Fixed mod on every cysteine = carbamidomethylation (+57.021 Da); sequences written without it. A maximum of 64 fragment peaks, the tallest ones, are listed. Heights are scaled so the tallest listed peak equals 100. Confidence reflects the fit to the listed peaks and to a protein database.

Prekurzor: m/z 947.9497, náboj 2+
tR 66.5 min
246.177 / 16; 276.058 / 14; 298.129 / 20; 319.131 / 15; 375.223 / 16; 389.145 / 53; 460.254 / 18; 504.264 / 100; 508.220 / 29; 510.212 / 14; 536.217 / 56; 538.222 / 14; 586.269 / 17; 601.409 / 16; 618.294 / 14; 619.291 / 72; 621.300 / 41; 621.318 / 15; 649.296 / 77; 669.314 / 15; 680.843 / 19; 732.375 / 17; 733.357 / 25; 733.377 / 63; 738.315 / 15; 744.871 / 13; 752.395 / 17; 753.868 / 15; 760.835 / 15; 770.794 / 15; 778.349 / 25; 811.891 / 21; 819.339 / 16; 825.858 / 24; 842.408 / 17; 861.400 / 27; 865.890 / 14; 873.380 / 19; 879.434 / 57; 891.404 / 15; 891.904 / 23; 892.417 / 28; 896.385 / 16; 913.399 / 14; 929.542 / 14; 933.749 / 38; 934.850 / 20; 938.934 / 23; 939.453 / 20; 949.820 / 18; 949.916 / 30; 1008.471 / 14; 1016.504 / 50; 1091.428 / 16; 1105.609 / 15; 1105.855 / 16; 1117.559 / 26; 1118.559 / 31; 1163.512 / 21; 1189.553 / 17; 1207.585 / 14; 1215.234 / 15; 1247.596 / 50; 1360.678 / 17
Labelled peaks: 246.177 is y(2), 375.223 is y(3), 389.145 is b(3), 504.264 is y(4), 508.220 is a(4), 536.217 is b(4), 619.291 is y(5), 621.300 is a(5), 649.296 is b(5), 732.375 is y(6), 744.871 is y(12)-18^2, 753.868 is y(12)^2, 760.835 is b(12)^2, 778.349 is b(6), 865.890 is b(14)-18^2, 879.434 is y(7), 891.404 is y(14)^2, 891.904 is y(14)^2 iso1, 938.934 is precursor-18^2, 1016.504 is y(8), 1117.559 is y(9), 1118.559 is y(9) iso1, 1163.512 is b(9)
First choice: LCDFLETHFLDEEVK
Chance of being right: 0.99
Precursor error: +1.6 ppm | Species: Homo sapiens | Measured neutral mass: 1893.885 Da | Peptide ends: one end was not made by the enzyme | Residues whose order the peaks leave open: C2-D3, V14-K15

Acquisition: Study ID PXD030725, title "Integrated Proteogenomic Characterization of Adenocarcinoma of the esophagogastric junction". organism=Homo sapiens. Conditions of this sample: material: esophagogastric junction tissue. Enzyme: trypsin. For these measurements the instrument was autoflex.